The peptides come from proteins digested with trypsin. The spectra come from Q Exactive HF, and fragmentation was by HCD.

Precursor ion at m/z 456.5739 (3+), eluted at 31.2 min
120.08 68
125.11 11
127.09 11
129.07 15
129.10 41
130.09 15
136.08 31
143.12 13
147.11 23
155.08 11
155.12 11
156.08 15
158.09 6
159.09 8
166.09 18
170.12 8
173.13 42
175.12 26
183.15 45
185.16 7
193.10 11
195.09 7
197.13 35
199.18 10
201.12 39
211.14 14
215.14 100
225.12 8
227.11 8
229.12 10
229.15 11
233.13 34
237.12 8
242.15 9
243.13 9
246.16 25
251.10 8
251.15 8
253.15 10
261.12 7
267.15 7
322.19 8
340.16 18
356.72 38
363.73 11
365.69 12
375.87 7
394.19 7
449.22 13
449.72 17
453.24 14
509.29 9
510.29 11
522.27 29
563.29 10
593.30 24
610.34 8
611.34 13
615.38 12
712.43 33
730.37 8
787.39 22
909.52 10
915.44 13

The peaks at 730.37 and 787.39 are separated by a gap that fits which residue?
Taking the difference yields 57.02, in agreement with glycine (G), residue mass 57.02.

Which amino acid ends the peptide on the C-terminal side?
Arginine, symbol R.

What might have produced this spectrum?
EIPLQGHAFEAR
Estimated probability: 0.99
Close rivals: none

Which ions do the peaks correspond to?
- y1+, 175.12
- y2+, 246.16
- y4+, 522.27
- y5+, 593.30
- y6+, 730.37
- y6++, 365.69
- y7+, 787.39
- y7++, 394.19
- y8+, 915.44
- y10++, 563.29
- y10+++, 375.87
- b2+, 243.13
- y1-NH3+, 158.09
- y8-H2O++, 449.22
- y8-NH3++, 449.72
- b2-H2O+, 225.12
- a2+, 215.14
- imm. F, 120.08